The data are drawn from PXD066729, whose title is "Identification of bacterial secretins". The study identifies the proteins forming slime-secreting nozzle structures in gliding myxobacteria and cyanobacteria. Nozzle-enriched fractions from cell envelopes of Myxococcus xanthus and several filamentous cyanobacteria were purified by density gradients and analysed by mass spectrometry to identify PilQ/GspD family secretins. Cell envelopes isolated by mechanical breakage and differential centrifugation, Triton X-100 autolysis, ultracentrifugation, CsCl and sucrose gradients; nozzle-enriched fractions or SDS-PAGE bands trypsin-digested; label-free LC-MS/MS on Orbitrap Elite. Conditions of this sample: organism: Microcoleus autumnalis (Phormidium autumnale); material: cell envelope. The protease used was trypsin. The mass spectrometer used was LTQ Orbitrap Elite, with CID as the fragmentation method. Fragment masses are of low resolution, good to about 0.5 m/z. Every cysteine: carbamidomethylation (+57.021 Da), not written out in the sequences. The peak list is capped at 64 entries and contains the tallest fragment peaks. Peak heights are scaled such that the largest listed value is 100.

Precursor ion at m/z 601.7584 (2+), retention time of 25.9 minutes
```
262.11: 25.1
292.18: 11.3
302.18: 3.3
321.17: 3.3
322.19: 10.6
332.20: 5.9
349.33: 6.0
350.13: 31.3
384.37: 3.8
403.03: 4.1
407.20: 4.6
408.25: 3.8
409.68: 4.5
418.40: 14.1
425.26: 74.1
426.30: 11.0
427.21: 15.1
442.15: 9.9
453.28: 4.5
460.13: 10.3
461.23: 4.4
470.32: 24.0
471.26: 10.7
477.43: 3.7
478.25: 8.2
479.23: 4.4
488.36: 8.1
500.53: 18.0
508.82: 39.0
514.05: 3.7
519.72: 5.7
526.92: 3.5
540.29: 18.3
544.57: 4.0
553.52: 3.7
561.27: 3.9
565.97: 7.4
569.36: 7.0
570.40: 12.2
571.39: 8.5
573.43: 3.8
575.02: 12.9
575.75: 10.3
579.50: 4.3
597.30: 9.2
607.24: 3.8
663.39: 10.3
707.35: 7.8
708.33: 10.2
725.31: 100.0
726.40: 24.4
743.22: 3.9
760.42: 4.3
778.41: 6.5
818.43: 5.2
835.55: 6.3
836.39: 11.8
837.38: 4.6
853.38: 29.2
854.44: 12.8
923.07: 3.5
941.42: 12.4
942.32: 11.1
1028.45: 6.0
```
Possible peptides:
* (fo)-SAYQQGDYSR (0.90)
Formula: C50H71N15O20
Monoisotopic mass: 1201.5000 Da
Mass error: +1.9 ppm
Matched intensity: 67%
Cleavages seen: 8 of 9
Precursor neutral mass: 1201.502 Da
Matched peaks:
```
262.11: 25.1 <y2>
292.18: 11.3 <?>
302.18: 3.3 <?>
321.17: 3.3 <?>
322.19: 10.6 <a3>
332.20: 5.9 <b3-H2O>
349.33: 6.0 <?>
350.13: 31.3 <b3>
384.37: 3.8 <?>
403.03: 4.1 <?>
407.20: 4.6 <y3-H2O>
408.25: 3.8 <?>
409.68: 4.5 <?>
418.40: 14.1 <y7-H2O++>
425.26: 74.1 <y3>
426.30: 11.0 <y3 M+1>
427.21: 15.1 <y7++>
442.15: 9.9 <?>
453.28: 4.5 <?>
460.13: 10.3 <b4-H2O>
461.23: 4.4 <?>
470.32: 24.0 <?>
471.26: 10.7 <?>
477.43: 3.7 <?>
478.25: 8.2 <b4>
479.23: 4.4 <?>
488.36: 8.1 <?>
500.53: 18.0 <?>
508.82: 39.0 <y8++>
514.05: 3.7 <?>
519.72: 5.7 <?>
526.92: 3.5 <?>
540.29: 18.3 <y4>
544.57: 4.0 <?>
553.52: 3.7 <?>
561.27: 3.9 <?>
565.97: 7.4 <?>
569.36: 7.0 <?>
570.40: 12.2 <?>
571.39: 8.5 <?>
573.43: 3.8 <?>
575.02: 12.9 <?>
575.75: 10.3 <?>
579.50: 4.3 <?>
597.30: 9.2 <y5>
607.24: 3.8 <?>
663.39: 10.3 <b6>
707.35: 7.8 <y6-H2O>
708.33: 10.2 <y6-NH3>
725.31: 100.0 <y6>
726.40: 24.4 <y6 M+1>
743.22: 3.9 <?>
760.42: 4.3 <b7-H2O>
778.41: 6.5 <b7>
818.43: 5.2 <?>
835.55: 6.3 <?>
836.39: 11.8 <y7-NH3>
837.38: 4.6 <y7-NH3 M+1>
853.38: 29.2 <y7>
854.44: 12.8 <y7 M+1>
923.07: 3.5 <?>
941.42: 12.4 <b8>
942.32: 11.1 <?>
1028.45: 6.0 <b9>
```